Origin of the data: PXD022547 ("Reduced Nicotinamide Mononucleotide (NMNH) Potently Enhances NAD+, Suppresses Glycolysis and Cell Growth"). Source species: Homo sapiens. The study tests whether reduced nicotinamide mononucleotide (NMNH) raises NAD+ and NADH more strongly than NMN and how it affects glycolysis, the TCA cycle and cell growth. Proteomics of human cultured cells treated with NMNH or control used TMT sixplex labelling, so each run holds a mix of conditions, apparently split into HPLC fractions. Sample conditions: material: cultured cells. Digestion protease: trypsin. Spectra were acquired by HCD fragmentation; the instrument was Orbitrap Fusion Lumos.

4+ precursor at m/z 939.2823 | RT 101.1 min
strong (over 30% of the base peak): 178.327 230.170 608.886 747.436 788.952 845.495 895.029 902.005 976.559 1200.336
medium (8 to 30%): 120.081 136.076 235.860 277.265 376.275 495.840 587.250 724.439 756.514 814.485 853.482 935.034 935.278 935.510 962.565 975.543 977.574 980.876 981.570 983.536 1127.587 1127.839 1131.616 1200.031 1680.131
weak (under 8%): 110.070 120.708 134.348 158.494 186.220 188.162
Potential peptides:
1. (tmt)-LGSLVDEFK(tmt)ELVYPPDYNPEGK(tmt)VTK(tmt): highly likely
Mass error: -1.4 ppm; From protein: X-ray repair cross-complementing protein 6 (XRCC6, P12956); Position in protein: 518-542; Order not fixed by the main ion series: L1-D6, E7-E10, P15-D16, Y17-N18, P19-E20, G21-T24
Assignments: 120.081 [F immonium]; 136.076 [Y immonium]; 230.170 [cleaved tag]; 376.275 [y1]; 495.840 [y5++]; 608.886 [y7++]; 747.436 [y9++]; 788.952 [b10++]; 814.485 [b6]; 845.495 [b11++]; 853.482 [y11++]; 895.029 [b12++]; 902.005 [y12++]; 935.034 [p-NH3++++]; 935.278 [p-NH3++++ M+1]; 976.559 [b13++]; 980.876 [y19+++]; 983.536 [y13++]